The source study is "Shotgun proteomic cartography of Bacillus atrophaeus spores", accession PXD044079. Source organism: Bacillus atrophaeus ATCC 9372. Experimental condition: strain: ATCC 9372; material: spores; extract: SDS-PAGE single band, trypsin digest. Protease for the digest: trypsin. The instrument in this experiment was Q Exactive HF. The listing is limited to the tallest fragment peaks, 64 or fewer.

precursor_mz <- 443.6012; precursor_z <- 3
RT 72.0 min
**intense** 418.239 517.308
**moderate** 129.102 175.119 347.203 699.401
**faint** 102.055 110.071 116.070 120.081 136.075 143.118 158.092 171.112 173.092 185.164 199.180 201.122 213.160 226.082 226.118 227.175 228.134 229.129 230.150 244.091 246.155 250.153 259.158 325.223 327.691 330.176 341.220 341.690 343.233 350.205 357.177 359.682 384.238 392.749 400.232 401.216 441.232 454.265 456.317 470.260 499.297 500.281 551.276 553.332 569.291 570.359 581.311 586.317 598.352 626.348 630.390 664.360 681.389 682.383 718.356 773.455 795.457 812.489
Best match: TKLLNEIVATAR
Match confidence: 95%
Modified residues: none
Chemical formula: C58H105N17O18
Monoisotopic mass: 1327.7823 Da
Explained intensity: 81%
Bond coverage: 10 of 11
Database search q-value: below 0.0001
Protein: Spore peptidoglycan hydrolase (BATR1942_18690, A0ABN3ZFU9)
Location: 189-200
Order taken from the database: T1-K2
Peak identities: 102.06 is immonium E; 143.12 is VA-CO internal; 158.09 is y1-NH3+; 171.11 is VA internal; 173.09 is AT internal; 175.12 is y1+; 185.16 is IV-CO internal; 199.18 is LL-CO internal; 213.16 is IV internal; 226.08 is NE-H2O internal; 227.18 is LL internal; 228.13 is LN internal; 229.13 is y2-NH3+; 230.15 is b2+; 244.09 is NE internal; 246.16 is y2+; 250.15 is y5-H2O++; 259.16 is y5++; 325.22 is b3-H2O+; 330.18 is y3-NH3+; 341.22 is LLN internal; 341.69 is b6-NH3++; 343.23 is b3+; 347.20 is y3+; 350.21 is b6++; 357.18 is LNE internal; 400.23 is y4-H2O+; 401.22 is y4-NH3+; 418.24 is y4+; 456.32 is b4+; 470.26 is LLNE internal; 499.30 is y5-H2O+; 500.28 is y5-NH3+; 517.31 is y5+; 553.33 is b5-NH3+; 570.36 is b5+; 630.39 is y6+; 681.39 is b6-H2O+; 699.40 is b6+; 795.46 is b7-NH3+; 812.49 is b7+